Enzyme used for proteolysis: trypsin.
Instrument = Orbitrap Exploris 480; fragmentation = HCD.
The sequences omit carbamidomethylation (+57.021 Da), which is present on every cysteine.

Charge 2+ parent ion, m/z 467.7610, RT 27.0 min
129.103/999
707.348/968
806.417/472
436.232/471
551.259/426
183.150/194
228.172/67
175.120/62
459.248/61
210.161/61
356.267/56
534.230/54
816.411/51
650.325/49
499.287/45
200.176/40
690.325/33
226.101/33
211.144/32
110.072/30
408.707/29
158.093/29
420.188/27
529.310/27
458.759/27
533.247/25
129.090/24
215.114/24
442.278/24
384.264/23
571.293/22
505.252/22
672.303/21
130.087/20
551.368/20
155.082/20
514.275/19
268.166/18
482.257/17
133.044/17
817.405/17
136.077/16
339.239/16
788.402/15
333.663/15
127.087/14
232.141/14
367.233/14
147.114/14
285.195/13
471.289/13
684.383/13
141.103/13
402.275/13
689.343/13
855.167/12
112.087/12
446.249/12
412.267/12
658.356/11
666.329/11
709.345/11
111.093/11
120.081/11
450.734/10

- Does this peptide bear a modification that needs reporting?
  Yes, it carries deamidation on N5.

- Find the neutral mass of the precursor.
  933.507 Da, which is the difference m/z − 1.00728 multiplied by 2.

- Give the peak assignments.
  175.12 (y1), 232.14 (y2), 436.23 (y4), 551.26 (y5), 650.33 (y6), 707.35 (y7), 806.42 (y8), 228.17 (b2), 285.20 (b3), 384.26 (b4), 499.29 (b5), 158.09 (y1-NH3), 215.11 (y2-NH3), 534.23 (y5-NH3), 690.33 (y7-NH3), 210.16 (b2-H2O), 211.14 (b2-NH3), 268.17 (b3-NH3), 367.23 (b4-NH3), 482.26 (b5-NH3), 200.18 (a2), 356.27 (a4), 458.76 (parent-H2O 2+), 459.25 (parent-NH3 2+), 112.09 (imm R-NH3), 120.08 (imm F)

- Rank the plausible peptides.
  KVGVN[Deamidated]GFGR (confidence 0.99)

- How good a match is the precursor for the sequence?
  Error in ppm: +4.5 (calculated m/z 467.7589).

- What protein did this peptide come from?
  Glyceraldehyde-3-phosphate dehydrogenase (GAPDH, A0A6J0UNX2, Pogona vitticeps), residues 3 to 11.

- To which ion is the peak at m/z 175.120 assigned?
  What appears at m/z 175.120 is y1, namely the last residue (R), charge 1+.